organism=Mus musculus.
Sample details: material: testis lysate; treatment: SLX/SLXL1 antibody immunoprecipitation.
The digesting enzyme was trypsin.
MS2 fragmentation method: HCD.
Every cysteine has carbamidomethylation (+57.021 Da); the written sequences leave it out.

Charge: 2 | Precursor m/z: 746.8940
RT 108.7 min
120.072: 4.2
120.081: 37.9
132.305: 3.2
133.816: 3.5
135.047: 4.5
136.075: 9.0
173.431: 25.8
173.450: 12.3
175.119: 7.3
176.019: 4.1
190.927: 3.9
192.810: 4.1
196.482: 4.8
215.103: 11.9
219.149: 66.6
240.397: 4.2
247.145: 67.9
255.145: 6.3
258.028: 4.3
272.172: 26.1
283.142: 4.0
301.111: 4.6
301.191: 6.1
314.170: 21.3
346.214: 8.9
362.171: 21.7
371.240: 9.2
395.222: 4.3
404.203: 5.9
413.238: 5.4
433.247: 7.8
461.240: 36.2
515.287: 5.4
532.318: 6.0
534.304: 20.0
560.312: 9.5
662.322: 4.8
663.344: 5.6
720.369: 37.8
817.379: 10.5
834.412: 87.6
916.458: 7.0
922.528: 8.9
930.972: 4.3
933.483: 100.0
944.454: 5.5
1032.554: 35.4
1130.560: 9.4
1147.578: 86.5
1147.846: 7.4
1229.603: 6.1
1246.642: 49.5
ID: VFVDVVNGEYVPR
How sure: 0.99
Mods: none | Molecular formula: C69H105N17O20 | Monoisotopic mass: 1491.7722 Da | Error: +0.8 ppm | Explained intensity: 84% | Organism: Mus musculus | Neutral mass: 1491.773 Da | Order not shown by the fragments: V1-F2
Interpreted peaks: 175.119 = y1, 272.172 = y2, 371.240 = y3, 534.304 = y4, 663.344 = y5, 720.369 = y6, 834.412 = y7, 933.483 = y8, 1032.554 = y9, 1147.578 = y10, 1246.642 = y11, 247.145 = b2, 346.214 = b3, 461.240 = b4, 560.312 = b5, 255.145 = y2-NH3, 817.379 = y7-NH3, 916.458 = y8-NH3, 1130.560 = y10-NH3, 219.149 = a2, 433.247 = a4, 215.103 = internal VD, 314.170 = internal VDV, 362.171 = internal FVD, 413.238 = internal VDVV, 120.081 = imm F, 136.075 = imm Y